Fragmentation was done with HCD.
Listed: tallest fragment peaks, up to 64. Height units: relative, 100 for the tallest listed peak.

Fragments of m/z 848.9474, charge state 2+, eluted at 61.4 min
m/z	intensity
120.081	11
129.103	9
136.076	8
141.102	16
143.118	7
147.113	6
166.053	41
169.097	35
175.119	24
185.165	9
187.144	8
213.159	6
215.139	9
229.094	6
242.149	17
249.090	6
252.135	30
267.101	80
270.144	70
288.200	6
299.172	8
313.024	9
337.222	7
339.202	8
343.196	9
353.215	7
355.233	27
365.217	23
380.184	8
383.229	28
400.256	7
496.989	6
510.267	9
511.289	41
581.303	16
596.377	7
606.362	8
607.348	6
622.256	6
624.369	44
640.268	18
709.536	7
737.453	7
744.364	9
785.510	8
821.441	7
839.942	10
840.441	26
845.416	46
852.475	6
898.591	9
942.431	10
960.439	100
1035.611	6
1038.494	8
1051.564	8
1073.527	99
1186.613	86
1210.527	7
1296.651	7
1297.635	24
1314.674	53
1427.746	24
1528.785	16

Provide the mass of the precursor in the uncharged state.
Evaluating 2 × (m/z − 1.00728) gives 1695.880 Da.

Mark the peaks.
mz,ion
175.119,y1 +R
510.267,y4 +SFT
581.303,y5 +A
744.364,y6 +Y
845.416,y7 +T
960.439,y8 +D
1073.527,y9 +I
1186.613,y10 +L
1314.674,y11 +Q
1427.746,y12 +L
1528.785,y13 +T
169.097,b2 +PA
270.144,b3 +T
383.229,b4 +L
511.289,b5 +Q
624.369,b6 +L
737.453,b7 +I
852.475,b8 +D
942.431,y8-H2O
1296.651,y11-H2O
1297.635,y11-NH3
252.135,b3-H2O
365.217,b4-H2O
606.362,b6-H2O
607.348,b6-NH3
141.102,a2
242.149,a3
355.233,a4
596.377,a6
839.942,parent-H2O++
840.441,parent-NH3++
187.144,internal TL-CO
215.139,internal TL
343.196,internal TLQ
120.081,immonium F
136.076,immonium Y

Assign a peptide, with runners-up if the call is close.
PATLQLIDTYASFTR
Chance of being right: 99%
Alternative assignments: none

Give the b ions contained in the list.
b2, b3, b4, b5, b6, b7 and b8.

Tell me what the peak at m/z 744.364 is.
m/z 744.364 is identified as y6, representing the last 6 residues (YASFTR), charge 1+.